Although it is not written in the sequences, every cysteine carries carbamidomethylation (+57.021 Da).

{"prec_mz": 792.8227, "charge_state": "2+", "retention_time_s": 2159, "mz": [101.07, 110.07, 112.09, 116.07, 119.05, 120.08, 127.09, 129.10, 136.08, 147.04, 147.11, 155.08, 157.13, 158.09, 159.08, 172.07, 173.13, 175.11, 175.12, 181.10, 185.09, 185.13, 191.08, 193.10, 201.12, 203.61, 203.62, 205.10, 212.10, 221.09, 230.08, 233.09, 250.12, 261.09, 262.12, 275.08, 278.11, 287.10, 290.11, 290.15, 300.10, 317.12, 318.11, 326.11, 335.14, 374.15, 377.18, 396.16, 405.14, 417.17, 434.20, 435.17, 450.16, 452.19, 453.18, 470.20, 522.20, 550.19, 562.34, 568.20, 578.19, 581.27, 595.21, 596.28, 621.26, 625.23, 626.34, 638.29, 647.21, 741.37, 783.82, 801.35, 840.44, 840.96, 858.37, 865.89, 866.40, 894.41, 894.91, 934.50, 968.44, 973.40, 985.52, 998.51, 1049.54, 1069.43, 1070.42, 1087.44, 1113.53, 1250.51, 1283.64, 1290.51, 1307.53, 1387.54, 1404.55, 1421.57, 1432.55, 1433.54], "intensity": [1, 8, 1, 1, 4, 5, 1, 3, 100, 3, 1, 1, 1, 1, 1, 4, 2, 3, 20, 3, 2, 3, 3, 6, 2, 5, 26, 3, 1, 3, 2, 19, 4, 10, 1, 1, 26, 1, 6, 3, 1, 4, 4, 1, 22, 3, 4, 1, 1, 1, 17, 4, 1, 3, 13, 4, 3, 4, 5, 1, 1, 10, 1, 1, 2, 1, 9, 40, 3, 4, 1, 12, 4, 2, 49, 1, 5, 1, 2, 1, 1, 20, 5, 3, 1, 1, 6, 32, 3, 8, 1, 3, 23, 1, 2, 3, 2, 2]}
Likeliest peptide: YNGYNDGYGFGSDR
Conf.: almost certain, 99%
Modifications: none
Theoretical neutral mass: 1583.6277 Da
Bond coverage: 13 of 13
Taxon: Homo sapiens
Neutral mass: 1583.631 Da
Fragment annotation:
175.12	y1
290.15	y2
377.18	y3
434.20	y4
581.27	y5
638.29	y6
801.35	y7
858.37	y8
973.40	y9
1087.44	y10
1250.51	y11
1307.53	y12
1421.57	y13
278.11	b2
335.14	b3
158.09	y1-NH3
417.17	y4-NH3
621.26	y6-NH3
1069.43	y10-H2O
1070.42	y10-NH3
1290.51	y12-NH3
1404.55	y13-NH3
261.09	b2-NH3
317.12	b3-H2O
318.11	b3-NH3
595.21	b5-NH3
250.12	a2
783.82	precursor-H2O(2+)
172.07	int(NG)
193.10	int(GY-CO)
205.10	int(GF)
221.09	int(GY)
230.08	int(ND)
262.12	int(GFG)
287.10	int(NDG)
450.16	int(GYND)
112.09	imm(R-NH3)
120.08	imm(F)
136.08	imm(Y)

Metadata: organism=Homo sapiens. Sample details: strain: HEK293; material: cells; method: SILAC labelling; fraction: 02. Dissociation method: HCD.